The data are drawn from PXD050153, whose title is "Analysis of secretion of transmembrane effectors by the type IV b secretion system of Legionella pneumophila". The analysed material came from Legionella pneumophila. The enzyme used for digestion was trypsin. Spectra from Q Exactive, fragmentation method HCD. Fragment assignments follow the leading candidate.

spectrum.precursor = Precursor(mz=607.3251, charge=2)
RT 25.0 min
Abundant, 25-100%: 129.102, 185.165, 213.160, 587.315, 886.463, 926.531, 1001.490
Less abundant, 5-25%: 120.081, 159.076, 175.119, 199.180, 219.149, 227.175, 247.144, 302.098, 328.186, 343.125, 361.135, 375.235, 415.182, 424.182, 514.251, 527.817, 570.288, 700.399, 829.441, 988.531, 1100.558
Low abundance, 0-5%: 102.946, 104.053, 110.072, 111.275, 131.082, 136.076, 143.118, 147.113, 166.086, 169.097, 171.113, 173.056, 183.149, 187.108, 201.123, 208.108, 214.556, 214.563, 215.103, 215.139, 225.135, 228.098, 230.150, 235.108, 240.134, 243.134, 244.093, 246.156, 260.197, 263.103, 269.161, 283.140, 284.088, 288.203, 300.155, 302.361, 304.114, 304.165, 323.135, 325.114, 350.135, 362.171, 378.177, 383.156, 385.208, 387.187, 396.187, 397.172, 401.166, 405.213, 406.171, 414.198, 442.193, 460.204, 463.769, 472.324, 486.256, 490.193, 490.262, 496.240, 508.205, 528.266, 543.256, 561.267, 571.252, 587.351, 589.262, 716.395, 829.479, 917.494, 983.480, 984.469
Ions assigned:
175.12,y1
288.20,y2
375.24,y3
490.26,y4
587.32,y5
700.40,y6
829.44,y7
886.46,y8
1001.49,y9
1100.56,y10
213.16,b2
328.19,b3
385.21,b4
514.25,b5
570.29,y5-NH3
983.48,y9-H2O
984.47,y9-NH3
496.24,b5-H2O
185.17,a2
486.26,a5
173.06,internal DG
187.11,internal VD-CO
201.12,internal SI
215.10,internal VD
215.14,internal EI-CO
243.13,internal EI
284.09,internal DGE-H2O
300.16,internal GEI
302.10,internal DGE
401.17,internal VDGE
415.18,internal DGEI
Potential peptides: {"IVDGEIPDSIR": "secure"}
Chemical formula: C52H88N14O19
Calculated monoisotopic mass: 1212.6350 Da
Intensity explained: 57%
Bonds covered: 10 of 10
Precursor neutral mass: 1212.636 Da
Order not fixed by the main ion series: none